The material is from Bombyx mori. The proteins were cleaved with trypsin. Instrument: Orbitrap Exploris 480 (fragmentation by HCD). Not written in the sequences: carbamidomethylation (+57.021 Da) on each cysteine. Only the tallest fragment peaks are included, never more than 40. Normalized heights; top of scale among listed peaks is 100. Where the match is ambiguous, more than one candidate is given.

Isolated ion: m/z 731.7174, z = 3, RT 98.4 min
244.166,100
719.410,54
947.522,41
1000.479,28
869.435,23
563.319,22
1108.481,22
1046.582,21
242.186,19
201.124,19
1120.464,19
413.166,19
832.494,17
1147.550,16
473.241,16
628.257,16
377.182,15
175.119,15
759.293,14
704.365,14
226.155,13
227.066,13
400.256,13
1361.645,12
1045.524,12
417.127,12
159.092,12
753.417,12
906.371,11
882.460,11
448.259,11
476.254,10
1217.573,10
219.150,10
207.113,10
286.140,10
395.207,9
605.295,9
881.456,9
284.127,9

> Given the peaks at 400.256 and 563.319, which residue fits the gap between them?
Gap 163.063: tyrosine (Y), residue mass 163.063.

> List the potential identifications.
IKPGEESQMFVDIGVYGVPK (very high)

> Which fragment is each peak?
y2 244.166
y4 400.256
y5 563.319
y7 719.410
y8 832.494
y9 947.522
y10 1046.582
b2 242.186
b8 869.435
b9 1000.479
b10 1147.550
b12 1361.645
y2-H2O 226.155
int. PGE 284.127
int. DIG 286.140
int. GVYG 377.182
int. PGEE 413.166
int. PGEESQ 628.257